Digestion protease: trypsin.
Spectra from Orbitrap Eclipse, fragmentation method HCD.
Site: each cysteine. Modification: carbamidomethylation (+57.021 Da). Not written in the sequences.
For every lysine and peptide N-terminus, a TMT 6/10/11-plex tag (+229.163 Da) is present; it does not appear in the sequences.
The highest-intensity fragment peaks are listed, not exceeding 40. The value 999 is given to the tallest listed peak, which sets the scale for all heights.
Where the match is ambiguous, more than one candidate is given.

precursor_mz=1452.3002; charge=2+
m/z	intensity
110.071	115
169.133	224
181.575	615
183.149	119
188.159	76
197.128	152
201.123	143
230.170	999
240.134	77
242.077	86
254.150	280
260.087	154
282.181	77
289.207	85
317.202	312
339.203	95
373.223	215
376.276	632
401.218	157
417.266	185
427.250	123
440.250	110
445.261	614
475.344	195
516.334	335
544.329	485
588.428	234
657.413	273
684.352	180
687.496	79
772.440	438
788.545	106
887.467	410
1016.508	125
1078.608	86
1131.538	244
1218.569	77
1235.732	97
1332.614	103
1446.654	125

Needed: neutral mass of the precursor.
2902.586 Da, i.e. (m/z − 1.00728) × 2.

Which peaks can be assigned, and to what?
* 376.276 = y1 +K
* 475.344 = y2 +V
* 588.428 = y3 +L
* 687.496 = y4 +V
* 788.545 = y5 +T
* 317.202 = b1 +S
* 445.261 = b2 +Q
* 544.329 = b3 +V
* 657.413 = b4 +L
* 772.440 = b5 +D
* 887.467 = b6 +D
* 1016.508 = b7 +E
* 1131.538 = b8 +D
* 1218.569 = b9 +S
* 1332.614 = b10 +N
* 1446.654 = b11 +N
* 427.250 = b2-H2O
* 289.207 = a1
* 417.266 = a2
* 516.334 = a3
* 201.123 = internal TV
* 230.170 = tag ion

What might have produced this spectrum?
SQVLDDEDSNNITVGSLVTVLVK (0.99)

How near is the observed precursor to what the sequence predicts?
Theory gives m/z 1452.3025; the error is then -1.6 ppm.

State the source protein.
Translocation protein SEC63 homolog (Sec63, Q8VHE0), residues 451 to 473.